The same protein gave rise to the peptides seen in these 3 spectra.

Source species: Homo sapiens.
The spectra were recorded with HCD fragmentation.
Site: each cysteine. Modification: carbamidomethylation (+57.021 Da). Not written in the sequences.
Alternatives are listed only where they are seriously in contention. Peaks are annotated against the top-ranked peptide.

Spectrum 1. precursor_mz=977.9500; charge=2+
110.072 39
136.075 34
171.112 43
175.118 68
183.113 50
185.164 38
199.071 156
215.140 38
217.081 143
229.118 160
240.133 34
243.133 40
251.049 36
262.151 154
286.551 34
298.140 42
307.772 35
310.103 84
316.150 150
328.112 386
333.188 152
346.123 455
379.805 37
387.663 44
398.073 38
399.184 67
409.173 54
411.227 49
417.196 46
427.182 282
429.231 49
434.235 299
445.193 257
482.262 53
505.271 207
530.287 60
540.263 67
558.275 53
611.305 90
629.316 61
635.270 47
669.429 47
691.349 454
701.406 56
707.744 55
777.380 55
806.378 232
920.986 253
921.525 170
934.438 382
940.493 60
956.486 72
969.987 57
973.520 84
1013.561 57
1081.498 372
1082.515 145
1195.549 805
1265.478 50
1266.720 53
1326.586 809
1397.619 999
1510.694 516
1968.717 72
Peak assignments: 175.118 y1 +R | 262.151 y2 +S | 333.188 y3 +A | 434.235 y4 +T | 505.271 y5 +A | 691.349 y6 +W | 806.378 y7 +D | 934.438 y8 +Q | 1081.498 y9 +F | 1195.549 y10 +N | 1326.586 y11 +M | 1397.619 y12 +A | 1510.694 y13 +L | 217.081 b2 +ES | 346.123 b3 +E | 445.193 b4 +V | 558.275 b5 +L | 629.316 b6 +A | 199.071 b2-H2O | 328.112 b3-H2O | 427.182 b4-H2O | 540.263 b5-H2O | 611.305 b6-H2O | 417.196 a4 | 229.118 int EV | 298.140 int SEV-H2O | 316.150 int SEV | 429.231 int SEVL
Call: ESEVLAMNFQDWATASR - 99%

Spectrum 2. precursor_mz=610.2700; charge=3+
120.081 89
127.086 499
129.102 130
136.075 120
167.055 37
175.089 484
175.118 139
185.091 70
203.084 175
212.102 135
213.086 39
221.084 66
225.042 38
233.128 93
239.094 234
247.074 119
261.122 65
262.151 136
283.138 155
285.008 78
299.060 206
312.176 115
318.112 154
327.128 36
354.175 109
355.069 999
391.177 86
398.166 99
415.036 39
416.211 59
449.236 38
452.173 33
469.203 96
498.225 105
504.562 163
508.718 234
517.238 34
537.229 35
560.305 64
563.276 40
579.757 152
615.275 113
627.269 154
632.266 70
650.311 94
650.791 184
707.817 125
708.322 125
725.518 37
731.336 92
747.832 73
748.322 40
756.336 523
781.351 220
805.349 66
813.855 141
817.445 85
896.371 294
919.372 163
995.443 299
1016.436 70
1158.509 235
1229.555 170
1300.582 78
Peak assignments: 175.118 y1 +R | 312.176 y2 +H | 449.236 y3 +H | 563.276 y4 +N | 650.311 y5 +S | 781.351 y6 +M | 391.177 y6^2 | 896.371 y7 +N[Deamidated] | 995.443 y8 +V | 498.225 y8^2 | 1158.509 y9 +Y | 579.757 y9^2 | 1229.555 y10 +A | 615.275 y10^2 | 1300.582 y11 +A | 650.791 y11^2 | 707.817 y12^2 +N | 756.336 y13^2 +P | 504.562 y13^3 | 813.855 y14^2 +D | 203.084 b2 +AM | 318.112 b3 +D | 747.832 y13-NH3^2 | 805.349 y14-NH3^2 | 175.089 a2 | 185.091 int DP-CO | 212.102 int PN | 213.086 int DP | 247.074 int MD | 283.138 int PNA | 327.128 int DPN | 354.175 int PNAA | 398.166 int DPNA | 517.238 int PNAAY | 136.075 imm(Y) | 708.322 y12^2 M+1
Call: AMDPNAAYVN[Deamidated]MSNHHR - 90%

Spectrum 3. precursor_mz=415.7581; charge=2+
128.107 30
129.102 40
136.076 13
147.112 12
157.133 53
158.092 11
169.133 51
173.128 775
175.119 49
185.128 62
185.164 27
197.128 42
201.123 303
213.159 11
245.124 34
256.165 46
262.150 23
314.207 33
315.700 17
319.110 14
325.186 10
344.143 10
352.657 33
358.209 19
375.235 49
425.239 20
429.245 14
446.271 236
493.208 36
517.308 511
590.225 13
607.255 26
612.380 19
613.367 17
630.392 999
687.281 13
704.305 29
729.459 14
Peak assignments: 175.119 y1 +R | 262.150 y2 +S | 375.235 y3 +L | 446.271 y4 +A | 517.308 y5 +A | 630.392 y6 +I | 315.700 y6^2 | 729.459 y7 +V | 201.123 b2 +TV | 314.207 b3 +I | 158.092 y1-NH3 | 245.124 y2-NH3 | 358.209 y3-NH3 | 429.245 y4-NH3 | 612.380 y6-H2O | 613.367 y6-NH3 | 173.128 a2 | 157.133 int IA-CO | 185.128 int IA | 185.164 int VI-CO | 213.159 int VI | 256.165 int IAA
Call: TVIAALSR - 99%

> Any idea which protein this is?
Corticosteroid-binding globulin (SERPINA6, P08185).

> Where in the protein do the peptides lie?
AMDPNAAYVNMSNHHR (22-37), ESEVLAMNFQDWATASR (152-168), TVIAALSR (275-282).

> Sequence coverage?
41 of 405 amino acid residues (10%).